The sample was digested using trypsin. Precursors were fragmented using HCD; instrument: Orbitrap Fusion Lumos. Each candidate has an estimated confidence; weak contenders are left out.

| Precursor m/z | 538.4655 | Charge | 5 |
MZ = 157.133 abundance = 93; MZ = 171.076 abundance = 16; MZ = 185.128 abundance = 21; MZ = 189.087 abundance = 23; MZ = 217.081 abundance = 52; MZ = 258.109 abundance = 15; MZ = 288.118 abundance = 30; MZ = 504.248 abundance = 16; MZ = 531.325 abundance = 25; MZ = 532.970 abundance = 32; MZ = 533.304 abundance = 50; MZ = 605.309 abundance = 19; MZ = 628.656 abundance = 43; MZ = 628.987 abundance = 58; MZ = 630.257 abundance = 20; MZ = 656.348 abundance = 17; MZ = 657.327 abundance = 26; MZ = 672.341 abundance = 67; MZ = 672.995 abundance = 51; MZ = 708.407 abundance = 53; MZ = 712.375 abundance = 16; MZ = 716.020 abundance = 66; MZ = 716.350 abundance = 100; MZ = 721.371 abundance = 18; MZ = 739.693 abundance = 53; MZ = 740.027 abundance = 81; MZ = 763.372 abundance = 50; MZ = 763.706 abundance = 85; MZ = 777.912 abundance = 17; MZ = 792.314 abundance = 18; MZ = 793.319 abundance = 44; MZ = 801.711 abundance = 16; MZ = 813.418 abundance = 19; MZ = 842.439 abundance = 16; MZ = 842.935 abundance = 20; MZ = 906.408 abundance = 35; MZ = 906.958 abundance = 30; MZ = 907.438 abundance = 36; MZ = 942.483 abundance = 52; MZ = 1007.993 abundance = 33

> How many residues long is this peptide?
A total of 24 residues.

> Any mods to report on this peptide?
The answer is no.

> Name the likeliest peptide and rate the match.
#1 AITDAAMMAEELKKEQDTSAHLER [0.99]

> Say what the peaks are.
m/z 157.13: a2
m/z 171.08: internal TS-H2O
m/z 185.13: b2
m/z 189.09: internal TS
m/z 217.08: internal TD
m/z 258.11: internal EQ
m/z 288.12: internal TDA
m/z 628.66: y16+++
m/z 628.99: y16+++ isotope
m/z 657.33: y11++
m/z 672.34: y17+++
m/z 712.38: y6
m/z 716.02: y18+++
m/z 716.35: y18+++ isotope
m/z 721.37: y12++
m/z 739.69: y19+++
m/z 740.03: y19+++ isotope
m/z 763.37: y20+++
m/z 763.71: y20+++ isotope
m/z 777.91: y13++
m/z 801.71: y21+++
m/z 813.42: y7
m/z 842.44: y14++
m/z 842.94: y14++ isotope
m/z 906.96: y15++
m/z 942.48: y16++
m/z 1007.99: y17++